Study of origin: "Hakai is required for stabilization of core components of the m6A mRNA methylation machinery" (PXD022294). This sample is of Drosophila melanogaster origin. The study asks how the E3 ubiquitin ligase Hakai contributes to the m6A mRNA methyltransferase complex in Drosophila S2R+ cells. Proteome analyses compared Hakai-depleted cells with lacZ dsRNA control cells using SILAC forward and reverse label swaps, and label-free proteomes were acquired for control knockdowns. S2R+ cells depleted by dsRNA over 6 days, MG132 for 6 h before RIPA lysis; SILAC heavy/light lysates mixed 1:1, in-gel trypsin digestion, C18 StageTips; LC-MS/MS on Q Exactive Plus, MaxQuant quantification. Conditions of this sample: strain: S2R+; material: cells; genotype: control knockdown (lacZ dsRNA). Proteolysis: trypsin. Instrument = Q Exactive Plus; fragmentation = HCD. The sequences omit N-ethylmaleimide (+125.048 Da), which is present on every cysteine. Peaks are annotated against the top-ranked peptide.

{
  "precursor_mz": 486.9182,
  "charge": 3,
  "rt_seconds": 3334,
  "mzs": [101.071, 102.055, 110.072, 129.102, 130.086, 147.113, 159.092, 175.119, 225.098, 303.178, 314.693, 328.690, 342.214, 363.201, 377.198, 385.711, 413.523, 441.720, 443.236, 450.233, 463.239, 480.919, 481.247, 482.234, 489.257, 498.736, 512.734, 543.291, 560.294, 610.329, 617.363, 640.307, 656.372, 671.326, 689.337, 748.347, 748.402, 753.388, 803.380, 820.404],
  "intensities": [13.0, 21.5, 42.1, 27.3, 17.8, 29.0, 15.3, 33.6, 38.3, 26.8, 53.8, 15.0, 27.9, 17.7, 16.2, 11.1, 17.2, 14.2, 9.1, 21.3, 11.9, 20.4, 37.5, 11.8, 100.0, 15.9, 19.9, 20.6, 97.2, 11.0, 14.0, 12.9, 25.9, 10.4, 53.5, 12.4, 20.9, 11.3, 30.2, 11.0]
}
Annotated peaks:
175.119: y1
303.178: y2
489.257: y3
560.294: y4
689.337: y5
803.380: y6
543.291: b4
656.372: b5
328.690: b5^2
385.711: b6^2
450.233: b7^2
671.326: y5-H2O
753.388: b6-NH3
377.198: b6-NH3^2
441.720: b7-NH3^2
480.919: precursor-H2O^3
481.247: precursor-NH3^3
101.071: immonium Q
102.055: immonium E
159.092: immonium W
ID: RKEELNEAWQR
Confidence: 99%
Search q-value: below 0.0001; Protein: Spectrin alpha chain (alpha-Spec, P13395); Protein positions: 232-242; Protein's organism: Drosophila melanogaster; Precursor neutral mass: 1457.733 Da; Stretches of unproven order: R1-E4